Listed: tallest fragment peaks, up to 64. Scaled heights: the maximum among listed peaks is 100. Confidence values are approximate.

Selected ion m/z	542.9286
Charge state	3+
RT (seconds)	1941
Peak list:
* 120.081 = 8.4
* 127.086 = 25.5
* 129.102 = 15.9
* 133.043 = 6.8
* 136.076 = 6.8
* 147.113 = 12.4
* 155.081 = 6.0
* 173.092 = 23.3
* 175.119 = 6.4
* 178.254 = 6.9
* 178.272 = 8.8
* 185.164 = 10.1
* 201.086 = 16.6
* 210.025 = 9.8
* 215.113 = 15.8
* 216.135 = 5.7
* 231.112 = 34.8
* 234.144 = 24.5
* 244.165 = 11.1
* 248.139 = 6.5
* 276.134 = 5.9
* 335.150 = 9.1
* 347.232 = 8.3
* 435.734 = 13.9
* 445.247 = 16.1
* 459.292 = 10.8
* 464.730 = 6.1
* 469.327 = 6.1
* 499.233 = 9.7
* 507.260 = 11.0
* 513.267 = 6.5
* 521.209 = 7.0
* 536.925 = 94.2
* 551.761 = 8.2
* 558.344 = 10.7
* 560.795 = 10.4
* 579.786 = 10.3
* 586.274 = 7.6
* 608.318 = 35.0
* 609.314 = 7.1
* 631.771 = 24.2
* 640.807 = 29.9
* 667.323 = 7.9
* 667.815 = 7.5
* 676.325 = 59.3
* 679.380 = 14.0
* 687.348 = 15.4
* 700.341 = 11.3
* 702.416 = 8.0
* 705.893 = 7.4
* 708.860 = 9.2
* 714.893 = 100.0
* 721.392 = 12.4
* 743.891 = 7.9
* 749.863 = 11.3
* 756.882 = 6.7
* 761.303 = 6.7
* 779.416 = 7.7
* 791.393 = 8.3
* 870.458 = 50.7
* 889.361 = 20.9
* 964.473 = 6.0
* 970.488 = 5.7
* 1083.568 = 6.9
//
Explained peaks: precursor-H2O+++ at 536.93, y11++ at 676.33, y10++ at 640.81, y2 at 234.14, b10-H2O++ at 631.77, b7-NH3 at 889.36, y1-H2O at 129.10, y6 at 721.39, y1 at 147.11, y12++ at 749.86, y4 at 507.26, y9++ at 560.80, imm(F) at 120.08, y3 at 347.23, b9-H2O++ at 551.76, y11-H2O++ at 667.32, y11-NH3++ at 667.82, imm(C(cam)) at 133.04, b6-NH3 at 761.30, a2 at 248.14, y8 at 964.47, b2 at 276.13, y2-H2O at 216.14
Best hit: QFAC(+57.02)RDQITC(+57.02)ISK (0.99)
Monoisotopic mass: 1625.7654 Da
Error: -0.9 ppm
Matched intensity: 40%
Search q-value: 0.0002
Source protein: Prolow-density lipoprotein receptor-related protein 1 (Lrp1, Q91ZX7)
Protein's organism: Mus musculus
Observed mass: 1625.764 Da

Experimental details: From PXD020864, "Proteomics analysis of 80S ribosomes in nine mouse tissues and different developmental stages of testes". The sample comes from Mus musculus. Experimental condition: material: liver; time: adult; extract: 80S ribosome (monosome) proteins. The sample was digested using trypsin. The spectra come from Orbitrap Fusion Lumos, and fragmentation was by HCD.